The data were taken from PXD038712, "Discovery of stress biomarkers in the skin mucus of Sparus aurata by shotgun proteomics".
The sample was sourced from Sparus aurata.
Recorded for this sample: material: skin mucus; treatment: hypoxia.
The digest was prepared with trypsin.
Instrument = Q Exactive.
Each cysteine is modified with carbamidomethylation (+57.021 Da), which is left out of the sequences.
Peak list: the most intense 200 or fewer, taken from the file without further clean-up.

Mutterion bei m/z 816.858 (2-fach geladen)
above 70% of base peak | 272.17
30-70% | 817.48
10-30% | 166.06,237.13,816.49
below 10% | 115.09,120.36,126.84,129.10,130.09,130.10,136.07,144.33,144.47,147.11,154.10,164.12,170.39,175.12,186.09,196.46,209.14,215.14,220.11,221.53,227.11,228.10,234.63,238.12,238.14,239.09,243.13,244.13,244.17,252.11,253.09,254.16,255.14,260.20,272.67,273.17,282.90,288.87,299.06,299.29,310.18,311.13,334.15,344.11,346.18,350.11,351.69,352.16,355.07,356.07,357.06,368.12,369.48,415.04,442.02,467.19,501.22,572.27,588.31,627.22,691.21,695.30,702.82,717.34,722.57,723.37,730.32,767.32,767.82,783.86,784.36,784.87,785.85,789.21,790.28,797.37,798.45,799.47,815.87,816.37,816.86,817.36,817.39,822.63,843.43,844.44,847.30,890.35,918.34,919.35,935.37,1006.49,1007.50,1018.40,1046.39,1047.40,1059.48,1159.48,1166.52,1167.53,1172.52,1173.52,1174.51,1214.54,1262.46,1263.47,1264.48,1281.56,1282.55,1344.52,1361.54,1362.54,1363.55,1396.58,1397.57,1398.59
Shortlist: {"VHDDCYGAQISDPR": "near certain, 99%"}
Modifications: only the fixed ones
Molecular formula: C67H101N21O25S
Calculated mass: 1631.6998 Da
Cleavages seen: 12 of 13
Residues whose order the peaks leave open: S11-D12
Peaks accounted for: 136.07 [immonium Y], 175.12 [y1+], 209.14 [a2+], 237.13 [b2+], 238.14 [b2+ 13C], 253.09 [internal HD], 254.16 [y2-H2O+], 255.14 [y2-NH3+], 272.17 [y2+], 273.17 [y2+ 13C], 334.15 [b3-H2O+], 352.16 [b3+], 368.12 [internal HDD], 467.19 [b4+], 627.22 [b5+], 767.32 [y13++], 767.82 [y13++ 13C], 790.28 [b6+], 816.86 [p++], 817.36 [p++ 13C], 843.43 [y8+], 844.44 [y8+ 13C], 847.30 [b7+], 890.35 [a8+], 918.34 [b8+], 919.35 [b8+ 13C], 1006.49 [y9+], 1007.50 [y9+ 13C], 1018.40 [a9+], 1046.39 [b9+], 1047.40 [b9+ 13C], 1159.48 [b10+], 1166.52 [y10+], 1167.53 [y10+ 13C], 1281.56 [y11+], 1282.55 [y11+ 13C], 1344.52 [b12-NH3+], 1361.54 [b12+], 1362.54 [b12+ 13C], 1363.55 [b12+ 13C2], 1396.58 [y12+], 1397.57 [y12+ 13C], 1398.59 [y12+ 13C2]